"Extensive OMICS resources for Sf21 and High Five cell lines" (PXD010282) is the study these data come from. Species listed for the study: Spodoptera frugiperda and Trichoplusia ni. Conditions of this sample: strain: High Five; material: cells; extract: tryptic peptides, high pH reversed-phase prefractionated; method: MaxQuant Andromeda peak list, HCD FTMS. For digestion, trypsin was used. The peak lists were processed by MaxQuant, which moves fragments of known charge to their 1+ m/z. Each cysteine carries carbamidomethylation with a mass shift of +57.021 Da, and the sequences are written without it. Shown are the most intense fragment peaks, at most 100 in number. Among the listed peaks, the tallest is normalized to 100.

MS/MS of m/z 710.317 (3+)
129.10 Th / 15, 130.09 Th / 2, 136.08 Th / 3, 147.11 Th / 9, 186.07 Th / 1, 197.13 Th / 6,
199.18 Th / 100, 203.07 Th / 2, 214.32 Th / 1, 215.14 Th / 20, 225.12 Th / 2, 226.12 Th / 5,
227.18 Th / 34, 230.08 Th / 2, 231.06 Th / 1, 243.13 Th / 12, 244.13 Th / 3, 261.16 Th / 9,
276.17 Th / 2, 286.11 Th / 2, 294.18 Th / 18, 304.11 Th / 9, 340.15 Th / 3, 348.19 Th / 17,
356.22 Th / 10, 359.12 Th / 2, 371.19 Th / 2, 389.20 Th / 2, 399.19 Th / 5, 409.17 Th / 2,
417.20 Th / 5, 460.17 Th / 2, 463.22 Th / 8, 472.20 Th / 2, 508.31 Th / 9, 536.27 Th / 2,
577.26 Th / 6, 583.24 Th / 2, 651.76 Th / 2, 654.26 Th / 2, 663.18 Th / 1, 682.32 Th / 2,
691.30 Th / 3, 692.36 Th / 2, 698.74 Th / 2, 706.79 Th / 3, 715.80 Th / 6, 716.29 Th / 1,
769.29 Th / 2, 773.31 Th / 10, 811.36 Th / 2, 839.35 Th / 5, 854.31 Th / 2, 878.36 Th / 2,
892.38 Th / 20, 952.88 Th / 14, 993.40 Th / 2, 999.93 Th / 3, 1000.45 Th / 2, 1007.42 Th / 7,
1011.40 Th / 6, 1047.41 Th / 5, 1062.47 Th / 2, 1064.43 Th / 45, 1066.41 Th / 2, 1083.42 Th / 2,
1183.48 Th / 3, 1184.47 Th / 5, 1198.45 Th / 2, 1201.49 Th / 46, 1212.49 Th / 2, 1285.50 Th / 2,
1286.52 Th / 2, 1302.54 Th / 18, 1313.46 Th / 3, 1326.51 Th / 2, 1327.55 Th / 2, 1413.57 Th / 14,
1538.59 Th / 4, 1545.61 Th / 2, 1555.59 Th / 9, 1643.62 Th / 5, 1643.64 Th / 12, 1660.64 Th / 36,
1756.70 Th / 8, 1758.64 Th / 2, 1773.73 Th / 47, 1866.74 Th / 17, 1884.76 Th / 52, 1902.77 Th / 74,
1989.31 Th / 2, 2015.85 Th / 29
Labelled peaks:
- 199.18: a2
- 1902.77: y17
- 1884.76: y17-H2O
- 1773.73: y16
- 1201.49: y11
- 1064.43: y10
- 1660.64: y15
- 227.18: b2
- 2015.85: y18
- 892.38: y8
- 215.14: int(IE-CO)
- 1302.54: y12
- 348.19: y3
- 129.10: y1-H2O
- 1413.57: y13-NH3
- 243.13: int(IE)
- 773.31: y14++
- 356.22: b3
- 147.11: y1
- 261.16: y2
- 463.22: y4
- 1756.70: y16-NH3
- 1007.42: y9
- 577.26: y5
- 715.80: y13++
- 1184.47: y11-NH3
- 1643.62: y15-NH3
- 1047.41: y10-NH3
- 244.13: y2-NH3
- 706.79: y13-H2O++
- 691.30: y6
- 1183.48: y11-H2O
- 999.93: y18-NH3++
- 1285.50: y12-NH3
- 203.07: int(DS)
- 878.36: y16-H2O++
- 651.76: y12++
- 460.17: int(DDQT)
- 225.12: int(IE-H2O)
- 359.12: int(DDQ)
- 472.20: int(IDDQ)
- 230.08: int(ND)
- 130.09: y1-NH3
- 1545.61: y14
- 231.06: int(DD)
Possible identities:
1) IIEIDDQTHGDSNNNDSNK (secure, 99%)
Modifications: none
Calculated monoisotopic mass: 2127.9305 Da
Bonds covered: 17 of 18
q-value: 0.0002
From protein: RNA polymerase II-associated protein 3 (LOC113502366, A0A7E5WHS3)
Organism: Trichoplusia ni
Measured neutral mass: 2127.929 Da
Stretches of unproven order: S12-N13